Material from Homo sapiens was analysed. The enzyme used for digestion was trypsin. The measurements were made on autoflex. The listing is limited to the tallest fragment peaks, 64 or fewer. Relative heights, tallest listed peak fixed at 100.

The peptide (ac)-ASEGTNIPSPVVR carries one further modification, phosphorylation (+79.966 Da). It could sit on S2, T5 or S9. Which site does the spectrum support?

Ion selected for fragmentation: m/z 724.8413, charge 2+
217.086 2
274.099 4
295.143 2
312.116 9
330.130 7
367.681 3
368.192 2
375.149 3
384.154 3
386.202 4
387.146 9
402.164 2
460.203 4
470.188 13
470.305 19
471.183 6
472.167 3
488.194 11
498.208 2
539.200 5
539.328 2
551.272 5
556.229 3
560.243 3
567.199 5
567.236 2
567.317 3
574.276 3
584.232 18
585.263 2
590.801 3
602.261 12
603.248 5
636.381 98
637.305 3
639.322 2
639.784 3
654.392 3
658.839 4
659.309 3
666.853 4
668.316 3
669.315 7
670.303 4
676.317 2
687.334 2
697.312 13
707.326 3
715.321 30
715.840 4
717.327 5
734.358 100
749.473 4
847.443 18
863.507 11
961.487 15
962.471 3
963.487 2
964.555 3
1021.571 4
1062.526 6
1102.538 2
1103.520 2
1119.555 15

b7 at 715.321, y6 at 734.358 and y7 at 847.443: consistent with S9, not with T5. Localization to S9 is in line with b7 at 715.321, y6 at 734.358 and y7 at 847.443; localization to S2 is not. Result: site S9, (ac)-ASEGTNIPS(ph)PVVR.

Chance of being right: 0.99
Fragment annotation: y6 at 734.358, y6-H3PO4 at 636.381, b7 at 715.321, y4 at 470.305, b6-H2O at 584.232, y7 at 847.443, y10 at 1119.555, y8 at 961.487, b5-H2O at 470.188, b7-H2O at 697.312, b5 at 488.194, y8-H3PO4 at 863.507, b4 at 387.146, b3-H2O at 312.116, b3 at 330.130, y9 at 1062.526, y10-H2O^2 at 551.272, y6-NH3 at 717.327, a5 at 460.203, y7-H3PO4 at 749.473, y10-H3PO4 at 1021.571, internal GTNI at 386.202, parent-H2O^2 at 715.840, y12^2 at 668.316, y12-H2O^2 at 659.309, y6^2 at 367.681, internal PS(ph)PVV at 560.243, y9-H3PO4 at 964.555, y5 at 637.305, internal SEGT at 375.149, y10-NH3 at 1102.538, y5-H3PO4 at 539.328